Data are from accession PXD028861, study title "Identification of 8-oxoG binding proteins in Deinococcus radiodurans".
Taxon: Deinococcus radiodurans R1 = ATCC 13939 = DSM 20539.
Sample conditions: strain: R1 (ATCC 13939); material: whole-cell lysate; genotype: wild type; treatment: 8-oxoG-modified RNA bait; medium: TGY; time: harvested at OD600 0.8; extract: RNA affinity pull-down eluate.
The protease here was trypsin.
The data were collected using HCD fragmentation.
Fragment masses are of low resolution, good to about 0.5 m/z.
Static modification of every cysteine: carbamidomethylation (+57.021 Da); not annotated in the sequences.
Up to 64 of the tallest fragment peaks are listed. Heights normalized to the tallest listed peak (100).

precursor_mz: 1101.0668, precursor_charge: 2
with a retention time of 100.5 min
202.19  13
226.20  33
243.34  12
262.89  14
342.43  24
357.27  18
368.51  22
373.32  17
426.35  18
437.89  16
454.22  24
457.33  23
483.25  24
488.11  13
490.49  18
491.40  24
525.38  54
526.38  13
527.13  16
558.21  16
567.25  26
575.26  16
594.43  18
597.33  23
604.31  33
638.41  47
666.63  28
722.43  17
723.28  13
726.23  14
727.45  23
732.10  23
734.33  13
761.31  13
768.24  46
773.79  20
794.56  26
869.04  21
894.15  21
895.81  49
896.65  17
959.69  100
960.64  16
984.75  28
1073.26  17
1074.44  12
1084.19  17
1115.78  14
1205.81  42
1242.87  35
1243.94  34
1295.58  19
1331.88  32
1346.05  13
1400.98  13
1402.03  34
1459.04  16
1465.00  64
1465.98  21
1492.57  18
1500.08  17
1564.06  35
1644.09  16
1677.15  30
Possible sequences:
1. APQVEIVGSDFVPQM[+15.9949]LDLAR | 90%
Modified residues: oxidation on M15 | Elemental formula: C97H157N25O31S | Theoretical neutral mass: 2200.1198 Da | Mass error: -0.3 ppm | Backbone bonds with an ion: 7 of 19 | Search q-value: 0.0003 | Neutral mass: 2200.119 Da
Annotated peaks: 342.43 y3-17, 368.51 a4, 457.33 y4-17, 525.38 b5, 526.38 b5 isotope, 638.41 b6, 734.33 y6, 794.56 b8, 959.69 y8, 960.64 y8 isotope, 1115.78 a11, 1205.81 y10, 1242.87 b12, 1243.94 b12 isotope, 1465.00 y13, 1465.98 y13 isotope, 1564.06 y14, 1677.15 y15